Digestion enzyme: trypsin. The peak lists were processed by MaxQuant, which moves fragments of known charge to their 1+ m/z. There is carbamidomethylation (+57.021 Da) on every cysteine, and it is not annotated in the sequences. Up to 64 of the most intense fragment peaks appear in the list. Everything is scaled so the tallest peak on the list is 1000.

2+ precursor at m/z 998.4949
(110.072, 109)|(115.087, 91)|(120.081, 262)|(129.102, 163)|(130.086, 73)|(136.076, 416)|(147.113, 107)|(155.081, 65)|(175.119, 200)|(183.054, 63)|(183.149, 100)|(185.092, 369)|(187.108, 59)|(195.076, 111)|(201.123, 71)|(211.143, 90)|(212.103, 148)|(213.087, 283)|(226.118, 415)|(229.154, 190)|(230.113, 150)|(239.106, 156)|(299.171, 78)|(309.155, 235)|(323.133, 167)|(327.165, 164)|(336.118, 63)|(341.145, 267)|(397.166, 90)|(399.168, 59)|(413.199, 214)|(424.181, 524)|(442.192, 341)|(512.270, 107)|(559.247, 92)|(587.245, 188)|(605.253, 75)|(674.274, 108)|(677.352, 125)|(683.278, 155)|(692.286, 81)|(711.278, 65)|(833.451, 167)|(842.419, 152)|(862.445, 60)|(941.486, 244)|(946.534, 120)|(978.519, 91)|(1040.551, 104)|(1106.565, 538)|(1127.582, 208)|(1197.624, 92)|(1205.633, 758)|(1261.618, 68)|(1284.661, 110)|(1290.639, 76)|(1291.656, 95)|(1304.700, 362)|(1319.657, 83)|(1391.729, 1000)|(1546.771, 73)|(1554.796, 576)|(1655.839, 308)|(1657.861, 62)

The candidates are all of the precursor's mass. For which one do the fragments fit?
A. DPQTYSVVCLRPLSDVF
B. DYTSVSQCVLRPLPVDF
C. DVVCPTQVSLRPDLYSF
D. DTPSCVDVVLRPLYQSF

Option A, DPQTYSVVCLRPLSDVF. Per candidate, the matched b and y ions number 14 for A, 0 for B, 0 for C and 0 for D.

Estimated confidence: confident
Matched peaks:
- 120.081: imm(F)
- 136.076: imm(Y)
- 183.149: int. PL-CO
- 185.092: a2
- 187.108: int. SV
- 195.076: b2-H2O
- 201.123: int. LS
- 211.143: int. PL
- 212.103: int. QT-H2O
- 213.087: b2
- 226.118: int. PQ
- 230.113: int. QT
- 309.155: int. PQT-H2O
- 323.133: b3-H2O
- 327.165: int. PQT
- 341.145: b3
- 413.199: int. PLSD
- 424.181: b4-H2O
- 442.192: b4
- 512.270: int. PLSDV
- 587.245: b5-H2O
- 605.253: b5
- 674.274: b6-H2O
- 677.352: y6
- 692.286: b6
- 833.451: y7
- 946.534: y8
- 1106.565: y9
- 1205.633: y10
- 1304.700: y11
- 1391.729: y12
- 1554.796: y13
- 1655.839: y14